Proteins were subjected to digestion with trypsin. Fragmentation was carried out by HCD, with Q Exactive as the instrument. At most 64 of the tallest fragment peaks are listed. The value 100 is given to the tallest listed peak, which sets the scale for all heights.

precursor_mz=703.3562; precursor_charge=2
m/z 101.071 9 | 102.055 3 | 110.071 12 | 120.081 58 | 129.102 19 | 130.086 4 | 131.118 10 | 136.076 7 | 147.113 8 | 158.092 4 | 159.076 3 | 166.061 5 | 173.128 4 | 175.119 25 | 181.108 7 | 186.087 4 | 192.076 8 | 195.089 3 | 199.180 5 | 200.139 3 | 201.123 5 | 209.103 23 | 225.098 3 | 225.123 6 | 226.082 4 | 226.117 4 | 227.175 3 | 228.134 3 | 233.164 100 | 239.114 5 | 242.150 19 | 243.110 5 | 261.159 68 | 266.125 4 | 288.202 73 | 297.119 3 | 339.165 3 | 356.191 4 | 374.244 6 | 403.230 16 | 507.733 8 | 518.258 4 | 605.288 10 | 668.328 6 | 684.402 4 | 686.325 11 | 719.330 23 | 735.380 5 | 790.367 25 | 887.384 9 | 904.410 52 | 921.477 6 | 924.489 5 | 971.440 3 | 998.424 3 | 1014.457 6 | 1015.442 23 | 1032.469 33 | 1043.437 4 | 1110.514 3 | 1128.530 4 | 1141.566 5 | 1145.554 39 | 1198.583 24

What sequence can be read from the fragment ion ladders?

The precursor appears at m/z 703.3562 with charge 2+; its neutral mass is 1404.698 Da.

The y series goes from the C-terminus, and its starting value is water plus a proton (19.018):
y1 175.119: +156.101 = R
y2 288.202: +113.083 = L/I
y3 403.230: +115.028 = D
y4 518.258: +115.028 = D
y5 605.288: +87.030 = S
y6 719.330: +114.042 = N
y7 790.367: +71.037 = A
y8 904.410: +114.043 = N
y9 1032.469: +128.059 = Q
y10 1145.554: +113.085 = L/I
Intact peptide (MH+) less the final y ion: 260.15 = possibly F + L/I

The b series is read from the N-terminus and starts from a proton (1.007):
b2 261.159: +260.152 = possibly F + L/I
b3 374.244: +113.085 = L/I

These singly charged ions give only part of the sequence: [260.152 Da]LQNANSDDLR. Read L as L or I.

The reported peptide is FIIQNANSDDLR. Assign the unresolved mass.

The gap of 260.152 is FI, calculated 260.152.
Whole peptide: calculated 1404.700 Da, measured 1404.698.

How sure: 99%
Fragment ions: 175.119 [y1+] | 288.202 [y2+] | 403.230 [y3+] | 518.258 [y4+] | 605.288 [y5+] | 719.330 [y6+] | 790.367 [y7+] | 904.410 [y8+] | 1032.469 [y9+] | 1145.554 [y10+] | 261.159 [b2+] | 374.244 [b3+] | 158.092 [y1-NH3+] | 887.384 [y8-NH3+] | 1014.457 [y9-H2O+] | 1015.442 [y9-NH3+] | 507.733 [y9-H2O++] | 1128.530 [y10-NH3+] | 233.164 [a2+] | 186.087 [internal NA] | 199.180 [internal II-CO] | 227.175 [internal II] | 242.150 [internal IQ] | 243.110 [internal QN] | 356.191 [internal IQN] | 101.071 [imm(Q)] | 120.081 [imm(F)]